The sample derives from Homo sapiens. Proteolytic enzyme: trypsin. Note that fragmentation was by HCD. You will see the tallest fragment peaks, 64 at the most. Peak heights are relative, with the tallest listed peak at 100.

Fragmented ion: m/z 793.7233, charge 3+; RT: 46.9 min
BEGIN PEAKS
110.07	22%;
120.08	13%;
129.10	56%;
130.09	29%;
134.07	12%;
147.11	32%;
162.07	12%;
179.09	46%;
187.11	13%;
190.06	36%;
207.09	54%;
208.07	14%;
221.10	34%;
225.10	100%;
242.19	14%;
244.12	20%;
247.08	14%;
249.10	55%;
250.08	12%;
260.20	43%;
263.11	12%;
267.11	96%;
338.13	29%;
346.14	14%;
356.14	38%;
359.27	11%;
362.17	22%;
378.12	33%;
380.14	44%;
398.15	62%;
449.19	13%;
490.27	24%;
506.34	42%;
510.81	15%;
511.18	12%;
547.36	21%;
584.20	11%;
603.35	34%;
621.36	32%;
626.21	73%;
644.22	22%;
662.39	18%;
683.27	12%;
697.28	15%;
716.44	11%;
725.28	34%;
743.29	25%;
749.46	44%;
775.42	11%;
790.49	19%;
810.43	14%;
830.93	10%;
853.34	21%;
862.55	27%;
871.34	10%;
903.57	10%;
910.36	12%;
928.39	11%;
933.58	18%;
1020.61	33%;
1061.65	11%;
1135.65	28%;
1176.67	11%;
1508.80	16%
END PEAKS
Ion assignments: 147.11 [y1 +K] | 260.20 [y2 +L] | 359.27 [y3 +V] | 506.34 [y4 +F] | 621.36 [y5 +D] | 749.46 [y6 +K] | 862.55 [y7 +I] | 933.58 [y8 +A] | 1020.61 [y9 +S] | 510.81 [y9^2] | 1135.65 [y10 +D] | 1508.80 [y14] | 267.11 [b2 +(+42.01)-SH] | 398.15 [b3 +M] | 644.22 [b5 +MD] | 743.29 [b6 +V] | 871.34 [b7 +Q] | 129.10 [y1-18] | 130.09 [y1-17] | 242.19 [y2-18] | 603.35 [y5-18] | 249.10 [b2-18] | 380.14 [b3-18] | 511.18 [b4-18] | 626.21 [b5-18] | 725.28 [b6-18] | 853.34 [b7-18] | 910.36 [b8-18] | 247.08 [internal-MD] | 346.14 [internal-MDV] | 362.17 [internal-DFV] | 378.12 [internal-MMD] | 490.27 [internal-KDFV] | 110.07 [immonium H] | 120.08 [immonium F]
Proposed peptide: (+42.01)-SHMMDVQGSTQDSAIKDFVLK
Certainty: high, 90%
Modified residues: acetylation on the N-terminus
Monoisotopic mass: 2378.1246 Da
Explained intensity: 63%
Bond coverage: 15 of 20
From protein: Protein disulfide-isomerase A4 (PDIA4, P13667)